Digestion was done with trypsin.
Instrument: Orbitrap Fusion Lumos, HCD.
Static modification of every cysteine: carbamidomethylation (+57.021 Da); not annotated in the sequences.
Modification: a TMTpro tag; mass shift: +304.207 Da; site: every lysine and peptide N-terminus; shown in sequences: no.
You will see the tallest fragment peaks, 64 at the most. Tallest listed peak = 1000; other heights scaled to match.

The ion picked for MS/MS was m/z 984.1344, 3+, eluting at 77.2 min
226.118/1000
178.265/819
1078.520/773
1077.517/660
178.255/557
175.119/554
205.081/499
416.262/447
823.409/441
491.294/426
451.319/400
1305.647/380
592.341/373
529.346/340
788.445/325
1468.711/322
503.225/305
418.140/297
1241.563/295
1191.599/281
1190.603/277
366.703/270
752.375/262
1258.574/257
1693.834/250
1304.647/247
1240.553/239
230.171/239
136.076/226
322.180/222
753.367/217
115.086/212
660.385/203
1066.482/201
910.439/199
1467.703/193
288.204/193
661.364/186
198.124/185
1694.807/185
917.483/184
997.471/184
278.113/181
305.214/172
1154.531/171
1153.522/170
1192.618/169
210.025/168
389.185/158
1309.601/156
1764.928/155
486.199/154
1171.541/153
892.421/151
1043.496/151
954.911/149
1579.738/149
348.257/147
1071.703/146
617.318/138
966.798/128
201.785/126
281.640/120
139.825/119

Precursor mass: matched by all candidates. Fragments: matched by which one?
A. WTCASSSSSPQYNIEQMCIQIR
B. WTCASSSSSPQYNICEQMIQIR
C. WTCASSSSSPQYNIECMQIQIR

WTCASSSSSPQYNICEQMIQIR, labeled B. In terms of matched b and y ions, the counts are 16 for A, 19 for B and 17 for C.

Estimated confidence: 99%
Labelled peaks: internal PQ 226.118, y8+i 1078.520, y8 1077.517, y1 175.119, y3 416.262, b4 823.409, b1 491.294, y10+i 1305.647, b2 592.341, y4 529.346, y6 788.445, y11+i 1468.711, internal PQYN 503.225, internal CEQ 418.140, b9-H2O+i 1241.563, y9+i 1191.599, y9 1190.603, b3 752.375, b9 1258.574, y10 1304.647, b9-H2O 1240.553, immonium Y 136.076, y5-NH3(2+) 322.180, y5 660.385, b5 910.439, y11 1467.703, y2 288.204, internal PQ-CO 198.124, y7 917.483, b6 997.471, internal YN 278.113, intact tag 305.214, b8-H2O+i 1154.531, b8-H2O 1153.522, internal PQY 389.185, b8 1171.541